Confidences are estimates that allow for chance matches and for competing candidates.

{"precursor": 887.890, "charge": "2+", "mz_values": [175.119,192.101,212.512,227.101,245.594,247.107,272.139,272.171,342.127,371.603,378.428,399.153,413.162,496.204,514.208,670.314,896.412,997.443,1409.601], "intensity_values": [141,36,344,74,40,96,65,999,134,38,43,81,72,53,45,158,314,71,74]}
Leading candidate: YTTPEDATPEPGEDPR
ID confidence: probable
Calculated monoisotopic mass: 1773.7693 Da
Intensity explained: 76%
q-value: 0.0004
Source protein: Guanine nucleotide-binding protein G(s) subunit alpha isoforms short (GNAS, P63092)
Location: 318-333
Organism: Homo sapiens
Peak annotations:
- 175.12: y1
- 227.10: internal PE
- 247.11: b2-H2O
- 272.17: y2
- 342.13: internal PED
- 399.15: internal PGED
- 496.20: internal PGEDP
- 670.31: y6
- 896.41: y8
- 997.44: y9
- 1409.60: y13

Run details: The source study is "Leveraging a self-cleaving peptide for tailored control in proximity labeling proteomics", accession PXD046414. organism=Homo sapiens. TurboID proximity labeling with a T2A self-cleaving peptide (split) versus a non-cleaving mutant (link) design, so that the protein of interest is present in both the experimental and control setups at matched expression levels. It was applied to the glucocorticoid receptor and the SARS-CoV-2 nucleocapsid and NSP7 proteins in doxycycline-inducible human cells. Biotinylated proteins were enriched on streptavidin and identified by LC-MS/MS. The sample: material: cells; extract: streptavidin pull-down of biotinylated proteins. Peptides were generated by digestion with trypsin. Instrument: Q Exactive HF. Charge deconvolution was applied to those fragments whose charge was readable.